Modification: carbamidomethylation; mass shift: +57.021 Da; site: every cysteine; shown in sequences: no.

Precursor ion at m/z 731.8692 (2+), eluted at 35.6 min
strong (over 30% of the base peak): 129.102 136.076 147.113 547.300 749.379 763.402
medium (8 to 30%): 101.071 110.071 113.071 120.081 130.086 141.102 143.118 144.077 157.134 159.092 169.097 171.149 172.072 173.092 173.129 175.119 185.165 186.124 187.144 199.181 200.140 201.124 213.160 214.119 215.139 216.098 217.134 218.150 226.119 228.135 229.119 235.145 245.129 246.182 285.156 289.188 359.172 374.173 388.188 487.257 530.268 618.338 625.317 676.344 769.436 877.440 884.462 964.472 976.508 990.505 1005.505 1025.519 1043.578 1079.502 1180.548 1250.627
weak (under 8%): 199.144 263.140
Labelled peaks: {"immonium Y": 136.076, "y(1)-H2O": 129.102, "y(7)": 763.402, "y(1)": 147.113, "immonium F": 120.081, "y(11)++": 625.317, "b(2)": 214.119, "y(9)": 1005.505, "y(1)-NH3": 130.086, "immonium Q": 101.071, "internal-NPF": 359.172, "a(2)": 186.124}
Candidates:
1) VNPFNQPGVEAYK (fair)
Observed mass: 1461.724 Da

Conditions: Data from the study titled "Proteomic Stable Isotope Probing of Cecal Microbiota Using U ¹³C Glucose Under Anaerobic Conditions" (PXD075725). Sample details: organism: mouse cecal microbiota; treatment: 100% U-13C glucose labelling; medium: deoxygenated M9 medium with 0.3 g/L sodium thioglycolate; setting: anaerobic incubation. For digestion, trypsin was used. Spectra were acquired by HCD fragmentation; the instrument was Orbitrap Fusion Lumos.